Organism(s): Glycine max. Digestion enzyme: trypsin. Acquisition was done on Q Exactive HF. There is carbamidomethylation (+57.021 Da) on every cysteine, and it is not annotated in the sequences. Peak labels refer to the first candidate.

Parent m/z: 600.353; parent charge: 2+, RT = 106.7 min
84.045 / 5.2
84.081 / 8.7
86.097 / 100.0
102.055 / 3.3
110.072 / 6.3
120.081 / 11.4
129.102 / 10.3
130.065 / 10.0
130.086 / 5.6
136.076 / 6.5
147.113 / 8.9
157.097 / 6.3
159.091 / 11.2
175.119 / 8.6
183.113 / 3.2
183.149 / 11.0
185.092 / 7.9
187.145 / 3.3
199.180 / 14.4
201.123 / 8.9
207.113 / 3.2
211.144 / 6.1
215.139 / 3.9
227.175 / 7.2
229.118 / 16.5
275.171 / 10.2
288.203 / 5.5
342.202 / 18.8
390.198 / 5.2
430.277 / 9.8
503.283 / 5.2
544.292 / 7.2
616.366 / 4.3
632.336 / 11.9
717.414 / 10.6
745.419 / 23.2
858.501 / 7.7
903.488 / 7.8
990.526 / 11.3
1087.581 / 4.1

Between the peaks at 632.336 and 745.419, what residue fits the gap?
Taking the difference yields 113.083, in agreement with leucine or isoleucine (L/I), residue mass 113.084.

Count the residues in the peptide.
11 residues in total.

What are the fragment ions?
175.119 -> y(1) +R, 288.203 -> y(2) +L, 430.277 -> y(4) +AA, 632.336 -> y(6) +SD, 745.419 -> y(7) +L, 858.501 -> y(8) +I, 229.118 -> b(2) +LD, 342.202 -> b(3) +L, 201.123 -> a(2), 199.180 -> internal-LI-28, 227.175 -> internal-LI, 86.097 -> Imm-L/I

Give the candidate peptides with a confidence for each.
  LDLILSDAALR, 0.99
Probably co-isolated: LPSWTLLDGAK (2+, m/z 600.83): 147.113 -> y(1), 211.144 -> b(2), 275.171 -> y(3), 390.198 -> y(4), 503.283 -> y(5), 616.366 -> y(6), 717.414 -> y(7), 903.488 -> y(8), 990.526 -> y(9), 1087.581 -> y(10)